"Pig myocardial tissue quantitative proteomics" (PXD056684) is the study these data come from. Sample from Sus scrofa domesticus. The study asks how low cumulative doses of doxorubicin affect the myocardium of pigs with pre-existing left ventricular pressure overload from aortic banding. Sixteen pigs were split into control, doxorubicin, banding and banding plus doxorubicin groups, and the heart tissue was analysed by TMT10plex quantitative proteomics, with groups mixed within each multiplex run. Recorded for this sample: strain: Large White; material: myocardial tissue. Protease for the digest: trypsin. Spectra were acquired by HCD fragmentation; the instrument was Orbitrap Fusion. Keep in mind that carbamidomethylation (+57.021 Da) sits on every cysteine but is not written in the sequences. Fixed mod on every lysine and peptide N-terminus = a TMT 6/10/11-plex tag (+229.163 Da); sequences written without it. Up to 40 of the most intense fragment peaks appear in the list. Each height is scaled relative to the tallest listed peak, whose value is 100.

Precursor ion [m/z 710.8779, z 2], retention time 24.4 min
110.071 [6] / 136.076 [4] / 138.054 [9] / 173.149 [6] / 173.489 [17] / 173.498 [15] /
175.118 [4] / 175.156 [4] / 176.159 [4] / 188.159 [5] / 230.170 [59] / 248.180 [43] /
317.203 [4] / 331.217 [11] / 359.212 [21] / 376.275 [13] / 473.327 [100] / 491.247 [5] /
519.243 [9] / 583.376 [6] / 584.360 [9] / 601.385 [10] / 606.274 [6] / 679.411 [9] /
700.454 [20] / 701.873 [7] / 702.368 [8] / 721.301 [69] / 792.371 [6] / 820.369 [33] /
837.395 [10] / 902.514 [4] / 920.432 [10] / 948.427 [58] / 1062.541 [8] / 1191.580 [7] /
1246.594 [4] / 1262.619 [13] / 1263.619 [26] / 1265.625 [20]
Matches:
  ECSDVQPK (99%)
Modifications: only the fixed ones
Mass error: -1.5 ppm
Explained intensity: 69%
Cleavages seen: 7 of 7
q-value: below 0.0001
Neutral mass: 1419.741 Da
Residues the ladder does not order: none
Peak identities:
mz,ion
230.170,intact tag
331.217,a1
359.212,b1
376.275,y1
473.327,y2
491.247,a2
519.243,b2
583.376,y3-H2O
584.360,y3-NH3
601.385,y3
606.274,b3
700.454,y4
701.873,precursor-H2O++
702.368,precursor-NH3++
721.301,b4
792.371,a5
820.369,b5
902.514,y6
920.432,a6
948.427,b6
1062.541,y7